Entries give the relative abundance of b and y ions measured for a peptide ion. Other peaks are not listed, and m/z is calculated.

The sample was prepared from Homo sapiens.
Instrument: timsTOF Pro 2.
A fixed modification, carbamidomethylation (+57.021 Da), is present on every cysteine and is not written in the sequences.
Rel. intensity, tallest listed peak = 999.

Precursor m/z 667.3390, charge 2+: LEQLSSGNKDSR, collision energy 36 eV
- pk 371.193 858 b3
- pk 377.178 858 y3
- pk 619.316 999 y5
- pk 676.337 521 y6
- pk 763.369 640 y7
- pk 850.401 565 y8

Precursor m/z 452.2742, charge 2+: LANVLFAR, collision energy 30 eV
- pk 299.171 999 b3
- pk 393.224 999 y3
- pk 506.309 379 y4
- pk 605.377 574 y5
- pk 719.420 838 y6
- pk 790.457 746 y7

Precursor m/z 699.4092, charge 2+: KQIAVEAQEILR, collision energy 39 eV
- pk 288.203 65 y2
- pk 370.245 644 b3
- pk 441.282 594 b4
- pk 530.330 558 y4
- pk 540.350 977 b5
- pk 658.388 833 y5
- pk 729.425 398 y6
- pk 740.430 319 b7
- pk 858.468 492 y7
- pk 868.489 485 b8
- pk 957.536 680 y8
- pk 1028.573 652 y9
- pk 1110.615 65 b10
- pk 1141.658 999 y10
- pk 1223.699 434 b11
- pk 1269.716 333 y11

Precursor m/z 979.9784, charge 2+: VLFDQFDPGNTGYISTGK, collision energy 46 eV
- pk 392.214 544 y4
- pk 505.298 537 y5
- pk 603.314 410 b5
- pk 725.383 365 y7
- pk 750.382 477 b6
- pk 826.430 447 y8
- pk 865.409 999 b7
- pk 940.473 306 y9
- pk 962.462 522 b8
- pk 997.495 649 y10
- pk 1094.548 201 y11
- pk 1209.575 581 y12
- pk 1234.574 336 b11
- pk 1356.643 157 y13
- pk 1654.775 500 b15

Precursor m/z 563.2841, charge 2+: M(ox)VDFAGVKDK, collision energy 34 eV
- pk 247.111 278 b2
- pk 262.140 573 y2
- pk 362.138 349 b3
- pk 390.235 443 y3
- pk 546.325 284 y5
- pk 617.362 372 y6
- pk 764.430 343 y7
- pk 879.457 999 y8
- pk 978.525 284 y9
- pk 979.455 195 b9

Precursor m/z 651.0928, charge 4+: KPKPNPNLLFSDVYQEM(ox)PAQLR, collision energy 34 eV
- pk 288.203 387 y2
- pk 292.679 824 y5++
- pk 354.250 150 b3
- pk 388.724 718 b7++
- pk 416.262 437 y3
- pk 445.266 580 b8++
- pk 487.299 674 y4
- pk 501.808 749 b9++
- pk 565.346 400 b5
- pk 575.343 475 b10++
- pk 584.352 637 y5
- pk 676.372 999 b12++
- pk 725.906 468 b13++
- pk 731.387 375 y6
- pk 776.441 275 b7
- pk 807.438 256 b14++
- pk 860.429 830 y7
- pk 871.467 531 b15++
- pk 889.525 393 b8
- pk 935.989 119 b16++
- pk 970.483 443 y16++
- pk 988.488 431 y8
- pk 1002.609 443 b9
- pk 1151.551 412 y9
- pk 1351.737 281 b12
- pk 1450.805 293 b13

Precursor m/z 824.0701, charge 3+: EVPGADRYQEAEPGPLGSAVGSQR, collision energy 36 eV
- pk 229.118 172 b2
- pk 447.231 248 y4
- pk 486.267 434 y10++
- pk 514.778 338 y11++
- pk 546.299 307 y5
- pk 563.304 999 y12++
- pk 608.783 403 b11++
- pk 617.337 220 y6
- pk 627.826 279 y13++
- pk 673.305 538 b12++
- pk 704.369 224 y7
- pk 721.831 382 b13++
- pk 761.390 382 y8
- pk 855.410 207 b16++
- pk 874.474 148 y9
- pk 927.437 310 b18++
- pk 971.527 179 y10
- pk 1008.990 245 y19++
- pk 1016.480 186 b9
- pk 1028.548 196 y11
- pk 1073.020 183 y21++
- pk 1121.546 262 y22++
- pk 1125.601 217 y12
- pk 1145.522 155 b10
- pk 1345.602 183 b12

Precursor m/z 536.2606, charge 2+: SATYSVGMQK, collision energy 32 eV
- pk 260.124 999 b3
- pk 406.212 712 y3
- pk 463.233 675 y4
- pk 562.302 564 y5
- pk 609.288 490 b6
- pk 649.334 870 y6
- pk 812.397 583 y7
- pk 913.445 583 y8

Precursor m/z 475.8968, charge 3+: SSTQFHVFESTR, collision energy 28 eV
- pk 363.199 248 y3
- pk 511.756 579 y8++
- pk 575.762 999 b10++
- pk 626.309 296 y10++
- pk 639.310 284 y5
- pk 669.826 768 y11++
- pk 738.378 467 y6
- pk 1022.505 408 y8

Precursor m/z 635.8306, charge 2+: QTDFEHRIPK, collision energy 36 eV
- pk 244.166 999 y2
- pk 345.140 868 b3
- pk 513.351 999 y4
- pk 650.410 726 y5
- pk 779.452 676 y6
- pk 914.411 636 b7
- pk 926.521 464 y7
- pk 1041.548 596 y8